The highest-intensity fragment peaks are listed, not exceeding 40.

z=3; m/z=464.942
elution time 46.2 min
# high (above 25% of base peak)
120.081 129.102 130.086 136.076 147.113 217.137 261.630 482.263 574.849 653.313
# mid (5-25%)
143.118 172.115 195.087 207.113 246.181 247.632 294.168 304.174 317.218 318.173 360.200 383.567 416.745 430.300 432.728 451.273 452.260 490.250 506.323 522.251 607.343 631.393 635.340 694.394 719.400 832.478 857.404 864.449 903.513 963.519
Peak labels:
147.113 y1
246.181 y2
317.218 y3
430.300 y4
506.323 y10 2+
574.849 y11 2+
383.567 y11 3+
631.393 y12 2+
635.340 b5
318.173 b5 2+
864.449 b8
432.728 b8 2+
963.519 b9
482.263 b9 2+
129.102 y1-H2O
130.086 y1-NH3
217.137 a2
294.168 int HR
Call: MLHRPSAAVIAVK
Reliability: confident, 99%
Also possible: n/a
Chemical formula: C62H109N19O15S; Calculated monoisotopic mass: 1391.8071 Da; Matched intensity: 51%; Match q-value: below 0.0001; Source protein: mitogen-activated protein kinase kinase (LOC113494585, A0A7E5VKE0); Residues: 117-129

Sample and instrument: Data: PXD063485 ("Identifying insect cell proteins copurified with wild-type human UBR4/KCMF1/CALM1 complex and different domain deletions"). Organism of origin: Trichoplusia ni. Sample conditions: strain: High Five cells; material: purified recombinant human UBR4/KCMF1/CALM1 complex with copurified insect proteins; extract: HisTrap affinity and size-exclusion purification. The peptides result from digestion with trypsin. Instrument: Orbitrap Exploris 480; fragmentation: HCD.